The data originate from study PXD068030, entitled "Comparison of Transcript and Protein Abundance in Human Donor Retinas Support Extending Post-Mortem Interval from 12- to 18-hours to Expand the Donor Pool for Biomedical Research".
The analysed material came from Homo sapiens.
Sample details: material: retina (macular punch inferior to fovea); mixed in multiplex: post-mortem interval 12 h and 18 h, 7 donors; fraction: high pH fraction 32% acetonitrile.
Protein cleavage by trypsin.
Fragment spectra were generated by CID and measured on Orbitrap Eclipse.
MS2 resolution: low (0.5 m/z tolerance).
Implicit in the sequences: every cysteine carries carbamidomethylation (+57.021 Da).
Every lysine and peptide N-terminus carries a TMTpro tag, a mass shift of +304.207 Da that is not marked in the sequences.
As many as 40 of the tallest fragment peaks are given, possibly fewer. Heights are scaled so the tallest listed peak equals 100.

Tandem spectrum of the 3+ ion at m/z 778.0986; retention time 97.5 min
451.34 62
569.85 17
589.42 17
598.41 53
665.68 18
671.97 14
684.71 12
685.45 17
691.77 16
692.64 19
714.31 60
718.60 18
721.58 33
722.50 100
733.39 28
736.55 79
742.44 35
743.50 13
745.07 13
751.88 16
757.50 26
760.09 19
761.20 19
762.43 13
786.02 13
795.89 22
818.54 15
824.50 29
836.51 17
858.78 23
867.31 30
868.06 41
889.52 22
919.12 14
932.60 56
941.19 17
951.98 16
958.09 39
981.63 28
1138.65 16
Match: ELWPSADVQIFGSFK
Estimated confidence: 99%
Chemical formula: C98[13C]14H168N20[15N]4O29
Precursor mass error: -0.9 ppm
Explained intensity: 44%
Bond coverage: 7 of 14
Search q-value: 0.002
Stretches of unproven order: E1-W3, S5-I10
Ion assignments: 451.34: y1, 598.41: y2, 685.45: y3, 722.50: b10 2+, 733.39: b3, 742.44: y4, 743.50: y4 isotope, 751.88: y11 2+, 795.89: b11 2+, 824.50: b12 2+, 868.06: b13 2+, 889.52: y5, 932.60: b14-H2O 2+